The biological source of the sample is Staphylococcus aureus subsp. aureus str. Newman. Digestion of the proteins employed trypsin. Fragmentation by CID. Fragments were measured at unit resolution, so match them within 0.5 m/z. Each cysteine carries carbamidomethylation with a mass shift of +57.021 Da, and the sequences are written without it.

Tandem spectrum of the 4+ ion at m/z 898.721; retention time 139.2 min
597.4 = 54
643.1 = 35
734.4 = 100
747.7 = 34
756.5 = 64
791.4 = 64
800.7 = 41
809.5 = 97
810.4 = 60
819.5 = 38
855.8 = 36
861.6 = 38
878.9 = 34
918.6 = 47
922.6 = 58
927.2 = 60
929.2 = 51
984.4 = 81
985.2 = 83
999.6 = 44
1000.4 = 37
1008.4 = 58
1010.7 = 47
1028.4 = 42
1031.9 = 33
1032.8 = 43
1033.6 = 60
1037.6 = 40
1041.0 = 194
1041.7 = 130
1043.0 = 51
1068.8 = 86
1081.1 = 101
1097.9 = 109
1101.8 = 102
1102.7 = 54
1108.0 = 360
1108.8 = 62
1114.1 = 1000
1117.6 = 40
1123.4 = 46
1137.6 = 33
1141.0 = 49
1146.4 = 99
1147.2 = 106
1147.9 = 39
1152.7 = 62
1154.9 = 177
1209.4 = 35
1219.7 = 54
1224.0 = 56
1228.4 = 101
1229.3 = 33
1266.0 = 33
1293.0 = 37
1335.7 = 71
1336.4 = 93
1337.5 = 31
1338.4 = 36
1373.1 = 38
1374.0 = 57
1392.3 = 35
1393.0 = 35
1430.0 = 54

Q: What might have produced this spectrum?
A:
1. HSQIETIISQFNLIDNR(+10.01)PESLLDAIHNNDVK(+8.01) (99%)

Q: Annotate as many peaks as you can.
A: y5 (597.4); y6 (734.4); y9 (1033.6); y17^2+ (984.4); y18^2+ (1041.0); y19^2+ (1097.9); y20^2+ (1154.9); y21^2+ (1228.4); y23^2+ (1335.7); y24^2+ (1392.3); b7 (809.5); b8 (922.6); b10 (1137.6); b17^2+ (1010.7); b25^2+ (1430.0); b7-H2O (791.4); b29-H2O^3+ or b29-NH3^3+ (1108.0); b7 iso1 (810.4)

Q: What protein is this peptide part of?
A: Aldo/keto reductase family protein (NWMN_1408, A0A0H3K8Q3), residues 162 to 192.

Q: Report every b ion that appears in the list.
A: b7, b8, b10, b17 and b25.

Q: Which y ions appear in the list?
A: y5, y6, y9, y17, y18, y19, y20, y21, y23 and y24.

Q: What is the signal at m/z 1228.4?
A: The peak at m/z 1228.4 comes from y21^2+, that is, the last 21 residues (FNLIDNRPESLLDAIHNNDVK), charge 2+.